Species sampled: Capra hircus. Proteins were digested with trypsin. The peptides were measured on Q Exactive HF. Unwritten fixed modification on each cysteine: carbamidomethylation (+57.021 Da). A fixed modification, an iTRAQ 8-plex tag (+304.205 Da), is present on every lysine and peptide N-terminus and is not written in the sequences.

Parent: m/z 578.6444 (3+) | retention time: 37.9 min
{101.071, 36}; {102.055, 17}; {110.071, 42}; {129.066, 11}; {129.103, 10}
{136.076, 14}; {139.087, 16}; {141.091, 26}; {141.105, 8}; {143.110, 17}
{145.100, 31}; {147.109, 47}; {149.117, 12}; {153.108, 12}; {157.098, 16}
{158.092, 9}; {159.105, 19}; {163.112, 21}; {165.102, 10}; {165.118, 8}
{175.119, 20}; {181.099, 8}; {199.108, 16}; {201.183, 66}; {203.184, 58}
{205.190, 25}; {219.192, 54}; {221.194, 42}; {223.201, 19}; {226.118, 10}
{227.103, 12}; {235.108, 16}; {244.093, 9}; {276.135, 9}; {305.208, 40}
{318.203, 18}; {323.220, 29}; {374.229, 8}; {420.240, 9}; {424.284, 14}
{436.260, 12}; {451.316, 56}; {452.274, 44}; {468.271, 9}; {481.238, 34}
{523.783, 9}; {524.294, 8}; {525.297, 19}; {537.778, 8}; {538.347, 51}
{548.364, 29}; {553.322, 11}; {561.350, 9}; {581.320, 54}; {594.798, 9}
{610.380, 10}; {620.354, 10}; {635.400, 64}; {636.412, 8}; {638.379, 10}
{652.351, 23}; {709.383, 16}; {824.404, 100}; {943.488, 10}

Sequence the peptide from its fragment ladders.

Charge 3+ and m/z 578.6444 put the neutral mass of the precursor at 1732.911 Da.

We read the y series from the C-terminus, starting from water plus a proton (19.018):
y1 451.316: +432.298 = K(+304.21)
y2 538.347: +87.031 = S
y3 635.400: +97.053 = P
Delta mass, final y ion to intact peptide (MH+): 1098.52 = residues left unassigned

b fragments, read from the N-terminus, starting with one proton (1.007):
b1 452.274: +451.267 = F with the terminal +304.21
b2 581.320: +129.046 = E
b3 652.351: +71.031 = A
b4 709.383: +57.032 = G
b5 824.404: +115.021 = D

Given the precursor mass, the b ion at 824.404 and the y ion at 635.400 break bonds that are 275.12 apart: a gap, perhaps F + Q

These steps get as far as FEAGD<gap 275.12>PSK, leaving the gaps open.

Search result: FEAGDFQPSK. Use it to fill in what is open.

275.12 = FQ (calculated 275.127)
Peptide mass: 1732.925 Da (calculated).

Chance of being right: 0.99
Interpreted peaks: imm. Q = 101.071, imm. E = 102.055, int AGD = 244.093, intact tag = 305.208, y_3++ = 318.203, a_1 = 424.284, y_1 = 451.316, b_1 = 452.274, y_2 = 538.347, a_2 = 553.322, b_2 = 581.320, y_3 = 635.400, b_3 = 652.351, b_4 = 709.383, b_5 = 824.404